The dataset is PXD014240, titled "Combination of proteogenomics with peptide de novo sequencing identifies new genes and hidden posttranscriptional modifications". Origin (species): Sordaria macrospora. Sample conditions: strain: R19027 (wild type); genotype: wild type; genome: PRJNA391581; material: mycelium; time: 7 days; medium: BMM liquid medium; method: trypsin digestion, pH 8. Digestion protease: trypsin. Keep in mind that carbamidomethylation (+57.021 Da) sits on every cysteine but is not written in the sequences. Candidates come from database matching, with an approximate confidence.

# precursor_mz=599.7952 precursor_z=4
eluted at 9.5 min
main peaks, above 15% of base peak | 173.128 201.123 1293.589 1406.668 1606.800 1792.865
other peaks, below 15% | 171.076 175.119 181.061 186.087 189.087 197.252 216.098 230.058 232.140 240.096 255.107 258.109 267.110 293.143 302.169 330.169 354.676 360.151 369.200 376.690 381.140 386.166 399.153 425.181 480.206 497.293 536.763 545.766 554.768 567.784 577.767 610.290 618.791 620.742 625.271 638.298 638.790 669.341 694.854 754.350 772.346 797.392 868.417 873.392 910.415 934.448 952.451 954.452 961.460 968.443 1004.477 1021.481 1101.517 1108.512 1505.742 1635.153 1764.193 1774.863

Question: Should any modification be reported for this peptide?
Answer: No modification to report.

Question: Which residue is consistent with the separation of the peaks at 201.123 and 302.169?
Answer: The match is threonine (T): gap 101.046, residue mass 101.048.

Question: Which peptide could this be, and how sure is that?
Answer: SITSSQGETVIGQSSHQGDKHGR
How sure: very high, 99%

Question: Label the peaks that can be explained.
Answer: 171.076 [internal-TS-18] | 173.128 [a2] | 175.119 [y1] | 186.087 [internal-QG] | 189.087 [internal-TS] | 201.123 [b2] | 216.098 [internal-SQ] | 232.140 [y2] | 302.169 [b3] | 360.151 [internal-SSQG] | 369.200 [y3] | 497.293 [y4] | 545.766 [y10-18(2+)] | 554.768 [y10(2+)] | 610.290 [y11-17(2+)] | 618.791 [y11(2+)] | 638.298 [y12-18(2+)] | 638.790 [y12-17(2+)] | 669.341 [y6] | 694.854 [y13-18(2+)] | 772.346 [b8-18] | 797.392 [y7] | 868.417 [y16(2+)] | 873.392 [b9-18] | 934.448 [y8] | 952.451 [y18-17(2+)] | 1004.477 [y19(2+)] | 1021.481 [y9] | 1108.512 [y10] | 1293.589 [y12] | 1406.668 [y13] | 1505.742 [y14] | 1606.800 [y15] | 1774.863 [y17-18] | 1792.865 [y17]

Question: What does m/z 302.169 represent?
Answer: It is b3 at m/z 302.169: the first 3 residues (SIT), charge 1+.